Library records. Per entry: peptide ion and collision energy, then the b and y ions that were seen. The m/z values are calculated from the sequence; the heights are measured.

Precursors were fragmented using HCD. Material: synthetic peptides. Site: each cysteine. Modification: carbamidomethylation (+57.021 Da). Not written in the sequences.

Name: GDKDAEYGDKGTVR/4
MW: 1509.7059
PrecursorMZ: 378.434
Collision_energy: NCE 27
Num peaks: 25
173.056 60 b2
175.119 86 y1
208.592 9 b4^2+
274.187 47 y2
280.679 200 y5^2+
299.159 62 y8^3+
301.151 45 b3
308.632 27 b6^2+
338.193 120 y6^2+
366.704 960 y7^2+
375.235 70 y3
416.178 143 b4
432.257 614 y4
446.893 40 y12^3+
448.235 999 y8^2+
485.235 41 y13^3+
487.215 300 b5
512.757 49 y9^2+
548.275 27 y10^2+
560.352 163 y5
605.789 68 y11^2+
616.257 187 b6
675.378 62 y6
732.400 133 y7
895.463 14 y8

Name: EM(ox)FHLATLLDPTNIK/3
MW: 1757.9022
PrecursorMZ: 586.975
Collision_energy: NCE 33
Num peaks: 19
147.113 80 y1
260.197 42 y2
286.674 191 y5^2+
337.652 24 b5^2+
344.187 27 y6^2+
373.171 24 b6^2+
374.240 80 y3
423.694 56 b7^2+
475.287 93 y4
561.213 82 b4
572.340 999 y5
674.297 56 b5
687.367 421 y6
745.334 100 b6
800.451 216 y7
846.381 204 b7
913.535 37 y8
959.466 140 b8
1014.583 16 y9

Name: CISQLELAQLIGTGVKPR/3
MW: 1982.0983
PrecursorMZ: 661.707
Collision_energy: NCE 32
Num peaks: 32
175.119 59 y1
272.172 192 y2
274.122 287 b2
357.716 103 y7^2+
361.154 112 b3
400.267 112 y3
414.259 120 y8^2+
470.801 32 y9^2+
489.213 59 b4
499.335 26 y4
534.830 40 y10^2+
556.357 142 y5
570.348 94 y11^2+
602.297 30 b5
626.890 127 y12^2+
657.404 141 y6
691.412 161 y13^2+
714.426 999 y7
731.339 132 b6
747.954 274 y14^2+
811.983 104 y15^2+
827.510 557 y8
844.423 102 b7
855.499 886 y16^2+
915.460 81 b8
940.594 368 y9
1043.519 68 b9
1068.652 266 y10
1139.690 222 y11
1156.603 28 b10
1252.774 129 y12
1381.816 58 y13

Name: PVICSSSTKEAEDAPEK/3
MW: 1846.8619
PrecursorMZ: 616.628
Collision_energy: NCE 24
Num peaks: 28
147.113 40 y1
197.128 290 b2
310.213 83 b3
373.208 57 y3
444.245 165 y4
444.701 63 y8^2+
470.243 22 b4
480.745 33 b9^2+
508.748 25 y9^2+
545.266 79 b10^2+
559.272 66 y5
580.784 54 b11^2+
602.788 29 y11^2+
645.306 41 b12^2+
646.304 21 y12^2+
688.315 35 y6
689.820 87 y13^2+
702.819 161 b13^2+
738.338 44 b14^2+
759.352 68 y7
769.836 316 y14^2+
826.378 999 y15^2+
832.387 35 b8
851.385 23 b16^2+
875.912 220 y16^2+
888.395 174 y8
960.482 26 b9
1016.490 36 y9